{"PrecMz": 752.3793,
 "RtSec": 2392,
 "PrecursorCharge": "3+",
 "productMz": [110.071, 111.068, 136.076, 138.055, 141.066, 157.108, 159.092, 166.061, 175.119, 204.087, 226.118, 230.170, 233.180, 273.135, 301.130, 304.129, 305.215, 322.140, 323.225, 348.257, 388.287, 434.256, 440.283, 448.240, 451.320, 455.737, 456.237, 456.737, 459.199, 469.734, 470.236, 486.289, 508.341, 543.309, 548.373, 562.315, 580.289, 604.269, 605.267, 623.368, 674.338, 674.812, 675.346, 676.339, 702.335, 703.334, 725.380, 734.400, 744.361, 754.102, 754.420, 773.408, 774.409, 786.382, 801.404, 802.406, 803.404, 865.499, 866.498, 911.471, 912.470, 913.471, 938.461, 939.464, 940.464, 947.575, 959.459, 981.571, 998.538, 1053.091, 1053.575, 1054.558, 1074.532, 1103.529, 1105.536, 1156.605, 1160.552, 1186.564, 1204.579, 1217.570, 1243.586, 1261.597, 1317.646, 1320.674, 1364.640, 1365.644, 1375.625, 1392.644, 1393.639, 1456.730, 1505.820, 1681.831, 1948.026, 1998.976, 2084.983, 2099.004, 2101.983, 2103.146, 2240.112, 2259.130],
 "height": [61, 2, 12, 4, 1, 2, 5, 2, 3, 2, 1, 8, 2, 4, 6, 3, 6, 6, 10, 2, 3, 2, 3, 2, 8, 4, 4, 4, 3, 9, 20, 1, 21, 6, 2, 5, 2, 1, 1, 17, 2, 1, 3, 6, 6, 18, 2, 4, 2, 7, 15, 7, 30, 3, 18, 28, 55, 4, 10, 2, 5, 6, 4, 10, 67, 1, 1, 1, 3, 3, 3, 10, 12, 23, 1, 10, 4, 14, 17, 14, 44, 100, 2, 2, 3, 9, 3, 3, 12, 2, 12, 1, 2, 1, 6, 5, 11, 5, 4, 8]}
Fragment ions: immonium H at 110.07 | y2+ at 508.34 | b7+ at 801.40 | y3+ at 623.37 | immonium Y at 136.08 | b8++ at 469.73 | y1+ at 451.32 | a7+ at 773.41 | b6+ at 702.34 | whole tag at 305.22 | y16+ at 2099.00 | y4-H2O+ at 734.40 | b8+ at 938.46 | y5+ at 865.50 | a6+ at 674.34
Putative IDs:
  RGQTC(cam)VVHYTGMLEDGK(tmtpro) - secure, 98%
Monoisotopic mass: 2254.1159 Da
Cleavages seen: 8 of 16
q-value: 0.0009
Organism: Rattus norvegicus
Order not shown by the fragments: G2-V6, Y9-M12, L13-E14

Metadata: The sample is from Rattus norvegicus. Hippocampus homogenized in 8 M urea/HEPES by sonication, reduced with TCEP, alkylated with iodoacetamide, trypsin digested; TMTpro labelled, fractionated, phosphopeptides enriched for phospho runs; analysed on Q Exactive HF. The sample: material: hippocampus; time: young adult (8 weeks old at start); tmt mix: ethanol gavage and water gavage rats; fraction: 17. Proteins were subjected to digestion with trypsin. Spectrometer: Q Exactive HF.